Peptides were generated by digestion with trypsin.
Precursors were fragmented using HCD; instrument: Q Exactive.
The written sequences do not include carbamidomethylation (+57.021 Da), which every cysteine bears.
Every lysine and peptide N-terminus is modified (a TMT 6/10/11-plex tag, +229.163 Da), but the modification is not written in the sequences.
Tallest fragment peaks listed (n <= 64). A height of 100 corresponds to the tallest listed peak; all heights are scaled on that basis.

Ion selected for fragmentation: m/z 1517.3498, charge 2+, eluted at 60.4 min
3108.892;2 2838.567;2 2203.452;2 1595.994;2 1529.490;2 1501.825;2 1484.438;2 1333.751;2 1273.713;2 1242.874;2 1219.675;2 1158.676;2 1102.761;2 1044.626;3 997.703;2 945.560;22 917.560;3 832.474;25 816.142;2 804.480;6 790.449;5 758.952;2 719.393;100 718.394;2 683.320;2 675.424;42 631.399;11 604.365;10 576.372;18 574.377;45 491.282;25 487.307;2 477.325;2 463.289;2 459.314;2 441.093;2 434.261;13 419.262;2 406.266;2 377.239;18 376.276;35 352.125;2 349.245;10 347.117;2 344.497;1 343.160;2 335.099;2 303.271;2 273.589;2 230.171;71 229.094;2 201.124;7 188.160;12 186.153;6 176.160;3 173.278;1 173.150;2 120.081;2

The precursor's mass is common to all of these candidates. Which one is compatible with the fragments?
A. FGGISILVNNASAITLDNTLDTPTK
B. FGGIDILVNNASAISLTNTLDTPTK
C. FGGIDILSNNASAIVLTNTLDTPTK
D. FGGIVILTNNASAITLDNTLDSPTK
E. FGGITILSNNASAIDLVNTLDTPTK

It is B, FGGIDILVNNASAISLTNTLDTPTK. Per candidate, the matched b and y ions number 11 for A, 16 for B, 13 for C, 7 for D and 9 for E.

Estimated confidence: 99%
Annotation:
* 120.081 = F immonium
* 201.124 = internal-IS
* 229.094 = internal-NN
* 230.171 = tag ion
* 343.160 = internal-GGID
* 349.245 = a1
* 376.276 = y1
* 377.239 = b1
* 406.266 = a2
* 434.261 = b2
* 459.314 = y2-H2O
* 463.289 = a3
* 477.325 = y2
* 491.282 = b3
* 574.377 = y3
* 576.372 = a4
* 604.365 = b4
* 675.424 = y4
* 719.393 = b5
* 790.449 = y5
* 804.480 = a6
* 832.474 = b6
* 917.560 = a7
* 945.560 = b7
* 1044.626 = b8
* 1158.676 = b9
* 1219.675 = y9
* 1501.825 = b13